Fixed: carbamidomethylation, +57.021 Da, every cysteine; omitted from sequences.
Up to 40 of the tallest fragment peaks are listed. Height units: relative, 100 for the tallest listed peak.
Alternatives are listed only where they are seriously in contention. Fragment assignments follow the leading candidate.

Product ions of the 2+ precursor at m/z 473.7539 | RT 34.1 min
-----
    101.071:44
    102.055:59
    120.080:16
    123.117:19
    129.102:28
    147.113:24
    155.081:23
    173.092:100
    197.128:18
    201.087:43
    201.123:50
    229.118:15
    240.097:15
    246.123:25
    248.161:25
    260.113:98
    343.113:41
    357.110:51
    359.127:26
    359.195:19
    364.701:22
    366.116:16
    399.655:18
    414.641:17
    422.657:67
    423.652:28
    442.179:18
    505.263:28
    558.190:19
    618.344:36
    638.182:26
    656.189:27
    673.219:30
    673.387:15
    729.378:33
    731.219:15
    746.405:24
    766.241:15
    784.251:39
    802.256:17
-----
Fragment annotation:
102.055 → immonium E
129.102 → y1-H2O
246.123 → a2
147.113 → y1
673.387 → y6
Plausible peptides:
1) SWLELGNK (weak)
Precursor neutral mass: 945.493 Da

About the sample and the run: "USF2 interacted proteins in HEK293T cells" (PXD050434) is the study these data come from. The sample was prepared from Homo sapiens. Proteins were cut into peptides with trypsin. The mass spectrometer used was Orbitrap Exploris 240, with HCD as the fragmentation method.